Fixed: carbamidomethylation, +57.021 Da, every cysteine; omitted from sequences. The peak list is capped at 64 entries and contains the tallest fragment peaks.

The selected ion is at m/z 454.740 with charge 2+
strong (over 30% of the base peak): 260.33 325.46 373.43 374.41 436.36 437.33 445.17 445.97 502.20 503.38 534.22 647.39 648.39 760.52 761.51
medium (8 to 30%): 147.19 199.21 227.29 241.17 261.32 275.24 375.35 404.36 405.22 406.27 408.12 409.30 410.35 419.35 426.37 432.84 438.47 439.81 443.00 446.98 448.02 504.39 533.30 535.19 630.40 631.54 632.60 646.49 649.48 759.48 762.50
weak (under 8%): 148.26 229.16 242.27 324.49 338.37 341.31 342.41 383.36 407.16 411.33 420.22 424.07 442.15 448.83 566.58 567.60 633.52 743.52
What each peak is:
  147.19 y1
  761.51 y6
  743.52 y6-18
  405.22 y3 or b3
  504.39 y4 or b4
Possible peptides:
#1 FKEVEEK (45%)
#2 M[Oxidation]LLEASTK (10%)
Another sequence also explains some of the peaks.

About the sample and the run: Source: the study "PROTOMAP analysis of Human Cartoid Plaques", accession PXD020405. Sample origin: Homo sapiens. Conditions of this sample: material: carotid atherosclerotic plaque tissue; clinical group: carotid atherosclerosis; method: SDS-PAGE in-gel tryptic digest, label-free LC-MS/MS; fraction: gel band 6. Proteolytic enzyme: trypsin. Fragmentation by CID. Fragment masses are of low resolution, good to about 0.5 m/z.